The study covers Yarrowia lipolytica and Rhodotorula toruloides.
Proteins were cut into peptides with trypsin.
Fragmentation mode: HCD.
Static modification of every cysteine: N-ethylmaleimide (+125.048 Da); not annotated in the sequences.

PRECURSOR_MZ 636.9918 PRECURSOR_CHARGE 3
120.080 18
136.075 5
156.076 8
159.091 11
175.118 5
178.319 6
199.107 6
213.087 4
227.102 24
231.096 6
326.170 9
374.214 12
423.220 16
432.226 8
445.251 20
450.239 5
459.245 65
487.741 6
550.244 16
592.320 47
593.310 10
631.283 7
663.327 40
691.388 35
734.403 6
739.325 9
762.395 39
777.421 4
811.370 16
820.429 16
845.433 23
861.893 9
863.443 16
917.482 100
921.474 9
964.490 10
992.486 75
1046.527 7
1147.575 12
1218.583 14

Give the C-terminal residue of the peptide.
Residue: arginine (R).

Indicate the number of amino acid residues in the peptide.
Its length is 16 residues.

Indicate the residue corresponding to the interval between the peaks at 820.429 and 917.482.
Measured gap 97.053 versus residue mass 97.053: a match to proline (P).

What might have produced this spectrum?
RMFDLVTEPEVFAAQR
Est. probability: 99%

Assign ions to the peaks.
imm F = 120.080; y1 = 175.118; int(EP-CO) = 199.107; int(TE-H2O) = 213.087; int(EP) = 227.102; int(TE) = 231.096; int(PEV) = 326.170; y3 = 374.214; b7-H2O++ = 423.220; b7++ = 432.226; y4 = 445.251; y8-H2O++ = 450.239; y8++ = 459.245; b8-H2O++ = 487.741; b4 = 550.244; y5 = 592.320; b5 = 663.327; y6 = 691.388; a6 = 734.403; b6 = 762.395; y7 = 820.429; b7-H2O = 845.433; b7 = 863.443; y8 = 917.482; a8 = 964.490; b8 = 992.486; y9 = 1046.527; y10 = 1147.575; b10 = 1218.583

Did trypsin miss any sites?
1, C-terminal to R1.

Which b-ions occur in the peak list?
b4, b5, b6, b7, b8 and b10.